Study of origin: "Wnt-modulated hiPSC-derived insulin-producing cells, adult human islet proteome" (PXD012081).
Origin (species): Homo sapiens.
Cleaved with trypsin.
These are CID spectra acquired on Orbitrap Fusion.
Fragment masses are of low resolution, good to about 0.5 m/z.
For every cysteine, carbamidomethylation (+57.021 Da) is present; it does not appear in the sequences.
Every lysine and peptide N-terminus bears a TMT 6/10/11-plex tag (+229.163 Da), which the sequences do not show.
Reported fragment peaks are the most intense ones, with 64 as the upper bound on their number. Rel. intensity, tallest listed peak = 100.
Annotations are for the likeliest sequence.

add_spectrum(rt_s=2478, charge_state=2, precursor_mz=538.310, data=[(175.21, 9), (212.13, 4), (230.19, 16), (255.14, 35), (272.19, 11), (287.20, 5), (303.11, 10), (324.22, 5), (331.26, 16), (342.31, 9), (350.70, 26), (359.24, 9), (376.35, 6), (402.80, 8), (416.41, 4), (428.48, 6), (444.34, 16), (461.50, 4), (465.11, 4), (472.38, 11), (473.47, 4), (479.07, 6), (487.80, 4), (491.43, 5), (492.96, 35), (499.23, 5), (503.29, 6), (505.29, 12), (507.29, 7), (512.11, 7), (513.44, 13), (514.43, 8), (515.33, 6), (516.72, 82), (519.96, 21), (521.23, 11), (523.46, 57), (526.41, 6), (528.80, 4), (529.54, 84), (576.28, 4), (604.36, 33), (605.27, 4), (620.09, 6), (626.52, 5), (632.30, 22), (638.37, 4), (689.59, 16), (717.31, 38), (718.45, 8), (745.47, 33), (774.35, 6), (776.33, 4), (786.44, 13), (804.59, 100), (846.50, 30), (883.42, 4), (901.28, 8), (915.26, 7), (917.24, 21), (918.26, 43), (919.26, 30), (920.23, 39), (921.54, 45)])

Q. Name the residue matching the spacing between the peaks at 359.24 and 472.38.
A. A gap of 113.14 fits leucine or isoleucine (L/I), residue mass 113.08.

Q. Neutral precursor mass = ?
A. First m/z − 1.00728, then × 2: 1074.605 Da.

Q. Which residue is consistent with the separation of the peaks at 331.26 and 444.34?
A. Difference 113.08, in line with leucine or isoleucine (L/I) (residue mass 113.08).

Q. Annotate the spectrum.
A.
ion	m/z
y1 +R	175.21
y2 +P	272.19
y3 +S	359.24
y4 +I	472.38
y5 +C	632.30
y6 +L	745.47
b1 +T	331.26
b2 +L	444.34
b3 +C	604.36
b4 +I	717.31
b5 +S	804.59
y2-17	255.14
y3-17	342.31
b5-18	786.44
a1	303.11
a2	416.41
a3	576.28
precursor-18^2+	529.54
y4 isotope	473.47
b3 isotope	605.27
b4 isotope	718.45

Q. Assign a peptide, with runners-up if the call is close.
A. TLCISPR
ID confidence: 99%
Other candidates: none

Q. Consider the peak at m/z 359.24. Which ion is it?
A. It is y3 at m/z 359.24: the last 3 residues (SPR), charge 1+.

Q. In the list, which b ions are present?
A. b1, b2, b3, b4 and b5.